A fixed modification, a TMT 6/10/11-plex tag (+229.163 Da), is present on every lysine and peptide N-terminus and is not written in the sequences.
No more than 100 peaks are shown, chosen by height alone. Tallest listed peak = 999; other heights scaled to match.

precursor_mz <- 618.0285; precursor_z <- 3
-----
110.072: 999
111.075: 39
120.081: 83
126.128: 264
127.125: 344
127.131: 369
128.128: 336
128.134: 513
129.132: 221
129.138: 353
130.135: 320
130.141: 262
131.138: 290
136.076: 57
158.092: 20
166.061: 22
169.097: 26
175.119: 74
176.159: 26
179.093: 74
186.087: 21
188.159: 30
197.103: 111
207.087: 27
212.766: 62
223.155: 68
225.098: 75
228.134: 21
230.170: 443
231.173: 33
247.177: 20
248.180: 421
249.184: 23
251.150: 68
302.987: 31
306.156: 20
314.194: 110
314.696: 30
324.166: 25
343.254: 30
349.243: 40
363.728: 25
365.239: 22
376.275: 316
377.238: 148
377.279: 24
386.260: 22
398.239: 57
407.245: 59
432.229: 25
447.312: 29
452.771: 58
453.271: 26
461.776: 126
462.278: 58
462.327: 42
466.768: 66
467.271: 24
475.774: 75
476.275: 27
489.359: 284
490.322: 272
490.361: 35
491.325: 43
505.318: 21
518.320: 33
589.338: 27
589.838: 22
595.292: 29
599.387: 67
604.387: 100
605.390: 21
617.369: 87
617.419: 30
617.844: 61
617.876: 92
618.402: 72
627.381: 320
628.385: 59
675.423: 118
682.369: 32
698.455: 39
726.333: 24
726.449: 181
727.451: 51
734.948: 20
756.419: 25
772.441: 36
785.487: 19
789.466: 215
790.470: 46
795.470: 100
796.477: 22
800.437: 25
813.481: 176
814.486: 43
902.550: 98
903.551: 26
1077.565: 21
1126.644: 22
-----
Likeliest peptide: FIHVSHLNADIK
Assignment confidence: almost certain, 99%
Not ruled out: none
Mods: only the fixed ones
Theoretical neutral mass: 1851.0772 Da
Bonds covered: 11 of 11
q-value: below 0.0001
Residues the ladder does not order: none
Fragment matches: y1+ at 376.275 | y2+ at 489.359 | y3+ at 604.387 | y4+ at 675.423 | y5+ at 789.466 | y6+ at 902.550 | y8+ at 1126.644 | b1+ at 377.238 | b2+ at 490.322 | b3+ at 627.381 | b3++ at 314.194 | b4+ at 726.449 | b4++ at 363.728 | b5+ at 813.481 | b5++ at 407.245 | b6++ at 475.774 | b8++ at 589.338 | b10++ at 682.369 | y5-NH3+ at 772.441 | b5-H2O+ at 795.470 | b5-H2O++ at 398.239 | b6-H2O++ at 466.768 | a1+ at 349.243 | a2+ at 462.327 | a3+ at 599.387 | a4+ at 698.455 | a5+ at 785.487 | int(NA-CO) at 158.092 | int(NA) at 186.087 | int(SH-CO) at 197.103 | int(SH-H2O) at 207.087 | int(IH-CO) at 223.155 | int(SH) at 225.098 | int(LN) at 228.134 | int(IH) at 251.150 | int(HVS-H2O) at 306.156 | int(HVS) at 324.166 | immonium H at 110.072 | immonium F at 120.081 | intact tag at 230.170 | reporter ion at 126.128 | reporter ion at 127.125 | reporter ion at 127.131 | reporter ion at 128.128 | reporter ion at 128.134 | reporter ion at 129.132 | reporter ion at 129.138 | reporter ion at 130.135 | reporter ion at 130.141 | reporter ion at 131.138 | immonium H iso1 at 111.075 | intact tag iso1 at 231.173 | b3++ iso1 at 314.696 | y1+ iso1 at 377.279 | b6-H2O++ iso1 at 467.271 | b6++ iso1 at 476.275 | y2+ iso1 at 490.361 | b2+ iso1 at 491.325 | b8++ iso1 at 589.838 | y3+ iso1 at 605.390 | b3+ iso1 at 628.385 | b4+ iso1 at 727.451 | y5+ iso1 at 790.470 | b5-H2O+ iso1 at 796.477 | b5+ iso1 at 814.486 | y6+ iso1 at 903.551

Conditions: The sample material stems from Equus caballus. The study asks which molecular changes drive myofibrillar myopathy (MFM) in Warmblood horses. Gluteus medius biopsies from 5 MFM and 4 control Warmblood horses were profiled by TMT10 quantitative proteomics alongside a separate mRNA-seq dataset. The sample: strain: Warmblood; material: gluteus medius muscle; mixed groups: myofibrillar myopathy and control horses in one TMT10 set; extract: RIPA buffer protein extract, tryptic peptides. The proteins underwent trypsin digestion. The instrument used was Q Exactive HF.